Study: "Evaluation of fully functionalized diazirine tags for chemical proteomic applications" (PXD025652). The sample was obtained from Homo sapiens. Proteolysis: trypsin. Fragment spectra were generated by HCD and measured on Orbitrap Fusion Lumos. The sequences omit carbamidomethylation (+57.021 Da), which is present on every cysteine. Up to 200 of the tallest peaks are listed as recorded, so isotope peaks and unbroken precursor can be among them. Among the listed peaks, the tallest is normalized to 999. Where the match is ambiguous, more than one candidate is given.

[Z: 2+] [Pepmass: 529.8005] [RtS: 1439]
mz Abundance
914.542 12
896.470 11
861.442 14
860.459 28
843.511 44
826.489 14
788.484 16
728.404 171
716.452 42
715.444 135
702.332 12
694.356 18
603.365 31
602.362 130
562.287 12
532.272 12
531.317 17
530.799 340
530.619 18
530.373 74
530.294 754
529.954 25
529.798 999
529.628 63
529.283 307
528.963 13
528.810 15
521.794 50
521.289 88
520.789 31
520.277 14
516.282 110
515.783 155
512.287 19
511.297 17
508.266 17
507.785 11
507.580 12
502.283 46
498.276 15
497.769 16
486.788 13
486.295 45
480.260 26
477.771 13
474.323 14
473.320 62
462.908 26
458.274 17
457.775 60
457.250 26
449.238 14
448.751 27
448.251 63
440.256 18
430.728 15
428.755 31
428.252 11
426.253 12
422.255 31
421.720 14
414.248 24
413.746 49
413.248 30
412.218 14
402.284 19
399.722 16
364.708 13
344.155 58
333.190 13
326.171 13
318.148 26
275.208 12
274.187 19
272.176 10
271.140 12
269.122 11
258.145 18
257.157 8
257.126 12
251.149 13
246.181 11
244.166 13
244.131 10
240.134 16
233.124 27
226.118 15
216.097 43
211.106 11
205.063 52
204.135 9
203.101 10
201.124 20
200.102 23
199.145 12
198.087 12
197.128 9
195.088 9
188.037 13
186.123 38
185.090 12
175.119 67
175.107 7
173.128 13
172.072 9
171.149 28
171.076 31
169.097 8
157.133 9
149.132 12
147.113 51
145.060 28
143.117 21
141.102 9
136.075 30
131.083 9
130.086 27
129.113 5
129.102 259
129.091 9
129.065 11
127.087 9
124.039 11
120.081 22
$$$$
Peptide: SGAQLEAKVR
How sure: secure, 99%
Modified residues: none
Theoretical neutral mass: 1057.5880 Da
Precursor mass error: -1.5 ppm
Bonds covered: 8 of 9
Measured neutral mass: 1057.586 Da
Cleavage: one end was not made by the enzyme
Peak annotations: 529.798 (precursor++) | 715.444 (y6+) | 602.362 (y5+) | 521.289 (precursor-NH3++) | 175.119 (y1+) | 473.320 (y4+) | 457.775 (y8++) | 344.155 (b4+) | 521.794 (precursor-NH3++ isotope) | 413.746 (y7-NH3++) | 843.511 (y7+) | 216.097 (b3+) | 716.452 (y6+ isotope) | 422.255 (y7++) | 603.365 (y5+ isotope) | 413.248 (y7-H2O++) | 145.060 (b2+) | 414.248 (y7-NH3++ isotope) | 274.187 (y2+) | 402.284 (y3+) | 458.274 (y8++ isotope) | 474.323 (y4+ isotope) | 477.771 (y9-NH3++) | 257.126 (int. GAQ) | 198.087 (b3-H2O+) | 914.542 (y8+) | 428.252 (int. EAKV) | 257.157 (y2-NH3+) | 129.113 (imm(R))